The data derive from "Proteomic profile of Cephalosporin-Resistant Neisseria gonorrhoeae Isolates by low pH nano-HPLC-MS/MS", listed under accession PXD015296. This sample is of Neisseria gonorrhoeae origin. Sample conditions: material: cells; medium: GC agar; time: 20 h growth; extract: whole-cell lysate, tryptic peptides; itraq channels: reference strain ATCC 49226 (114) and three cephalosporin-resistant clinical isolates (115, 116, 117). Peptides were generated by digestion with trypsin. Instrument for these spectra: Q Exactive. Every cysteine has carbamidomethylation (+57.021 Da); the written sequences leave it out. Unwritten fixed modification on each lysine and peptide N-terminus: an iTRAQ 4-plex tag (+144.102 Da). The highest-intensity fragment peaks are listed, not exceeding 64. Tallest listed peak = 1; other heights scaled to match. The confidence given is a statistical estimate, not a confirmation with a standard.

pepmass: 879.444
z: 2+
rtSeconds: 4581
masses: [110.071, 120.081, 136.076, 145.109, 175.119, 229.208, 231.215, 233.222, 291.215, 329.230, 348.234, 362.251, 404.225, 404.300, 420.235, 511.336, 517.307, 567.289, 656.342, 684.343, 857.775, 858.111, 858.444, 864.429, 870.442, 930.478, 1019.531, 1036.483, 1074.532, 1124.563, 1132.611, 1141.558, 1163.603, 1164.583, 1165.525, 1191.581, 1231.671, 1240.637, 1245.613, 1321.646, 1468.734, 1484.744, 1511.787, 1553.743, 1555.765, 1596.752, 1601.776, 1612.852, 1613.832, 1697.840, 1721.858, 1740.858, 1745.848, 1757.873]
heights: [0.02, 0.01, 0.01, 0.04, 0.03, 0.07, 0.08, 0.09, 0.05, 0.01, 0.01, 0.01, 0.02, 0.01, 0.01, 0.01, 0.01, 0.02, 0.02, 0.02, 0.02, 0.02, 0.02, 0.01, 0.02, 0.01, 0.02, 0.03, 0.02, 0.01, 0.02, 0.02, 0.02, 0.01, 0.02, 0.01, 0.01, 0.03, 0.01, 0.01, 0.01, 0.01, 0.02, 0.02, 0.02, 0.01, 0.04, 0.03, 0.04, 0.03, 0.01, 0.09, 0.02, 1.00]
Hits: {"FQIEHQIESAFSR plus a sodium ion in place of a proton (+21.982 Da), site not determined": "doubtful"}
Observed mass: 1756.873 Da
Fragment annotation:
* 110.07 = imm(H)
* 120.08 = imm(F)
* 145.11 = tag ion
* 175.12 = y1
* 420.24 = b2
* 567.29 = y5
* 684.34 = b4
* 1074.53 = y9
* 1191.58 = b8
* 1757.87 = precursor